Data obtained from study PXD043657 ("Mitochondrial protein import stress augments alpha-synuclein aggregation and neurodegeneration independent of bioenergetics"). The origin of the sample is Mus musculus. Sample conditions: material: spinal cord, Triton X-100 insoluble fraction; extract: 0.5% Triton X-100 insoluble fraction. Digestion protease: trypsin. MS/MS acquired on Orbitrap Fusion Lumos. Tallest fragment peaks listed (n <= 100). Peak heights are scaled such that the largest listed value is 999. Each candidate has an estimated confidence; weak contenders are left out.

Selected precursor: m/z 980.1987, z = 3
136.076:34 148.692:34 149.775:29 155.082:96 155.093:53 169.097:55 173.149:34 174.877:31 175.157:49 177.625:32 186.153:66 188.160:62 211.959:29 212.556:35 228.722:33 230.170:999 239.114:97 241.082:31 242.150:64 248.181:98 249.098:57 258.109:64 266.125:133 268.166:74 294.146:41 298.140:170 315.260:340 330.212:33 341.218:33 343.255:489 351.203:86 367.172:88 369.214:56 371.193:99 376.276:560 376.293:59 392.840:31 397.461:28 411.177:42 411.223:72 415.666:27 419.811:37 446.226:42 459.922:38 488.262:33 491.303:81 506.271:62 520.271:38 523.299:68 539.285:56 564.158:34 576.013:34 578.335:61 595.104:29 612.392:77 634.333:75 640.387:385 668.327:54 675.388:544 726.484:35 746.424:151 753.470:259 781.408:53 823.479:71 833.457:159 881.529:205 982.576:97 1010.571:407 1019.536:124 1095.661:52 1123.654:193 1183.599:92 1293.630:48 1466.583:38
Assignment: (tmt)-LPAELQELPGLTHQYWSAPSDK(tmt)
Confidence: 99%
Alternative assignments: none close
Modifications: a TMT 6/10/11-plex tag on the N-terminus and a TMT 6/10/11-plex tag on K22
Molecular formula: C129[13C]8H210N30[15N]2O39
Calculated monoisotopic mass: 2937.5642 Da
Mass error: +3.4 ppm
From protein: DNA repair nuclease/redox regulator APEX1 (Apex1, P28352)
Protein positions: 103-124
Order taken from the database: P2-E4, P9-Y15
Fragment ions: 136.076 (immonium Y) | 155.082 (internal PG) | 169.097 (internal PA) | 230.170 (cleaved tag) | 239.114 (internal TH) | 242.150 (internal LQ) | 258.109 (internal QE) | 266.125 (internal HQ) | 268.166 (internal LPG) | 298.140 (internal PAE) | 315.260 (a1) | 343.255 (b1) | 367.172 (internal THQ) | 369.214 (internal PGLT) | 371.193 (internal ELQ) | 376.276 (y1) | 411.223 (internal PAEL) | 491.303 (y2) | 506.271 (internal PGLTH) | 539.285 (internal PAELQ) | 578.335 (y3) | 612.392 (a4) | 634.333 (internal PGLTHQ) | 640.387 (b4) | 668.327 (internal PAELQE) | 675.388 (y4) | 746.424 (y5) | 753.470 (b5) | 833.457 (y6) | 881.529 (b6) | 982.576 (a7) | 1010.571 (b7) | 1019.536 (y7) | 1095.661 (a8) | 1123.654 (b8) | 1293.630 (y9-NH3)